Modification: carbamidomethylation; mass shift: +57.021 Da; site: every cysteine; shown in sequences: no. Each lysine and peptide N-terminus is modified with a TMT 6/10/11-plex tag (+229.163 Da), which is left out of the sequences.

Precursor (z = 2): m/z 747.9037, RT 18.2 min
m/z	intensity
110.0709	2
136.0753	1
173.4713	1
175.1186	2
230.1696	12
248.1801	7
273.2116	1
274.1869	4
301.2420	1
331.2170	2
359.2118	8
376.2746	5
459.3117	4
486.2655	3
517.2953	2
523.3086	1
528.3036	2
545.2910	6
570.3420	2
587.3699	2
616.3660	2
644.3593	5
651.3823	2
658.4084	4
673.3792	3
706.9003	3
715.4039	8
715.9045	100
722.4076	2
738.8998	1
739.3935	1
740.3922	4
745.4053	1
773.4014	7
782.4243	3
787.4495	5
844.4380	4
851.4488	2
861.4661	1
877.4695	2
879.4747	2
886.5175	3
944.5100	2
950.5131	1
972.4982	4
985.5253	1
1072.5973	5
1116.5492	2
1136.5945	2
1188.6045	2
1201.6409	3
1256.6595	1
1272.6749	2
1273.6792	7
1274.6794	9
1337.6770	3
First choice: EWVEAQM[Oxidation]K
ID confidence: near certain, 99%
Next best: -
Modifications: oxidation on M7; Formula: C61[13C]8H109N13[15N]2O19S; Matched intensity: 69%; Source protein: Cytochrome oxidase c assembly-domain-containing protein (CTHT_0044980, G0S990); Position in protein: 148-155; Organism: Chaetomium thermophilum; Neutral mass: 1493.793 Da; Residues the ladder does not order: none
Assignments:
110.0709	2	?
136.0753	1	?
173.4713	1	?
175.1186	2	?
230.1696	12	whole tag
248.1801	7	?
273.2116	1	?
274.1869	4	?
301.2420	1	?
331.2170	2	a1
359.2118	8	b1
376.2746	5	y1
459.3117	4	y2-CH4SO
486.2655	3	?
517.2953	2	a2
523.3086	1	y2
528.3036	2	?
545.2910	6	b2
570.3420	2	?
587.3699	2	y3-CH4SO
616.3660	2	a3
644.3593	5	b3
651.3823	2	?
658.4084	4	y4-CH4SO
673.3792	3	?
706.9003	3	?
715.4039	8	?
715.9045	100	parent-CH4SO++
722.4076	2	y4
738.8998	1	parent-H2O++
739.3935	1	parent-NH3++
740.3922	4	?
745.4053	1	a4
773.4014	7	b4
782.4243	3	?
787.4495	5	y5-CH4SO
844.4380	4	b5
851.4488	2	y5
861.4661	1	?
877.4695	2	?
879.4747	2	?
886.5175	3	y6-CH4SO
944.5100	2	?
950.5131	1	y6
972.4982	4	b6
985.5253	1	?
1072.5973	5	y7-CH4SO
1116.5492	2	?
1136.5945	2	y7
1188.6045	2	?
1201.6409	3	?
1256.6595	1	?
1272.6749	2	?
1273.6792	7	?
1274.6794	9	?
1337.6770	3	?

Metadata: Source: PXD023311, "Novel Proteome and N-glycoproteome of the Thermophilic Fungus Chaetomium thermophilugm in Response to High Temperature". Taxonomy: Thermochaetoides thermophila. The sample: strain: CGMCC 3.17990; material: mycelium; medium: CCM medium; time: 3 days growth; temperature: 30, 50 and 55 °C mixed in one TMT set; fraction: 16. Digested with trypsin. The instrument in this experiment was Q Exactive Plus; ions were fragmented by HCD.